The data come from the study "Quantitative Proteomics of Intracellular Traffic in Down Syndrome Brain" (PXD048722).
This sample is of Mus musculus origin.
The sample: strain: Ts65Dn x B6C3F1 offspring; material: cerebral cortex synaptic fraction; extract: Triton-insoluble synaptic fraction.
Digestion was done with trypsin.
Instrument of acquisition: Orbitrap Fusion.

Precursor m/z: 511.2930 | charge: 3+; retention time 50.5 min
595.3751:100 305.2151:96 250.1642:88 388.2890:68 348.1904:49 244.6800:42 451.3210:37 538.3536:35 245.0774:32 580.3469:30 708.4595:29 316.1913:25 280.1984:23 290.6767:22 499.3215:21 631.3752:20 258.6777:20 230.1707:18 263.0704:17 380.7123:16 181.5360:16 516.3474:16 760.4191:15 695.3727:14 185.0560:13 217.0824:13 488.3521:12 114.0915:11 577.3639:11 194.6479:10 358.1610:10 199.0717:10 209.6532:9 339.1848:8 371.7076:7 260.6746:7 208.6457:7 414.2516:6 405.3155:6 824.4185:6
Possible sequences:
1. K[+304.2071]M[+15.9949]DELGSK[+304.2071] [65%]
2. [+304.2071]-KM[+15.9949]DELGSK[+304.2071] [30%]
The site of the modification is ambiguous.
Protein match: Claudin-11 (Cldn11, Q60771) | Species: Mus musculus | Precursor neutral mass: 1530.857 Da
Interpreted peaks under the best match: y2-H2O++ = 260.6746, b2++ = 290.6767, cleaved tag = 305.2151, b3-H2O++ = 339.1848, b3++ = 348.1904, internal-DEL = 358.1610, a1 = 405.3155, y1 = 451.3210, b2-CH4SO = 516.3474, y2 = 538.3536, y3-H2O = 577.3639, b2 = 580.3469, y3 = 595.3751, b3-CH4SO = 631.3752, b3 = 695.3727, y4 = 708.4595, b4-CH4SO = 760.4191, b4 = 824.4185